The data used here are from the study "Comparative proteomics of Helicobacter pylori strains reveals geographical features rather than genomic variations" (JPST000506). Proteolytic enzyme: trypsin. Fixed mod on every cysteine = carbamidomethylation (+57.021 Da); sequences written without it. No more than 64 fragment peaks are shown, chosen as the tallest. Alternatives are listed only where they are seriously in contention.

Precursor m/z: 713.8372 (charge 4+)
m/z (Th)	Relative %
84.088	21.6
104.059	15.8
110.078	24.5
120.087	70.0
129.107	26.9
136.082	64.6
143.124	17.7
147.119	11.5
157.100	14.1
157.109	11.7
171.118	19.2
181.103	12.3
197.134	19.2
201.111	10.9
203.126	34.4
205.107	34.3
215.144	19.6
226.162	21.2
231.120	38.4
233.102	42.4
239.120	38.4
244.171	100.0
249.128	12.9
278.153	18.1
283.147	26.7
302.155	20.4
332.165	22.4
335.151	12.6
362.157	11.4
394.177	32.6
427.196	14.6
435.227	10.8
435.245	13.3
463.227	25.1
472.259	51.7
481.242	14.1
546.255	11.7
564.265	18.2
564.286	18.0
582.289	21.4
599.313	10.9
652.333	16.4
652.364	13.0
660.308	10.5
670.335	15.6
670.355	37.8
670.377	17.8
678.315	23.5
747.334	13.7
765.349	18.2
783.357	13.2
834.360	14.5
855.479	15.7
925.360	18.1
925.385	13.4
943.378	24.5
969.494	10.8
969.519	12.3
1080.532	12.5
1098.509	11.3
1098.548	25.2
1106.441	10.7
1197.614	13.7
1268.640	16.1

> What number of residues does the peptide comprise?
Number of residues: 25.

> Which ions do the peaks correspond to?
244.171 → y2 +PK
472.259 → y4 +PM
670.355 → y6 +PT
855.479 → y8 +GK
969.519 → y9 +N
1098.548 → y10 +E
1197.614 → y11 +V
599.313 → y11^2
1268.640 → y12 +A
481.242 → b4
582.289 → b5 +T
783.357 → b7 +NS
943.378 → b8 +C
1106.441 → b9 +Y
278.153 → y5-H2O^2
652.364 → y6-H2O
1080.532 → y10-H2O
463.227 → b4-H2O
564.286 → b5-H2O
678.315 → b6-H2O
765.349 → b7-H2O
925.385 → b8-H2O
215.144 → a2
302.155 → internal MVA
332.165 → internal TMV
427.196 → internal PTPM

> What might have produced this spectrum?
EITHTNSCYFTMVAVENGKPTPMPK, 99%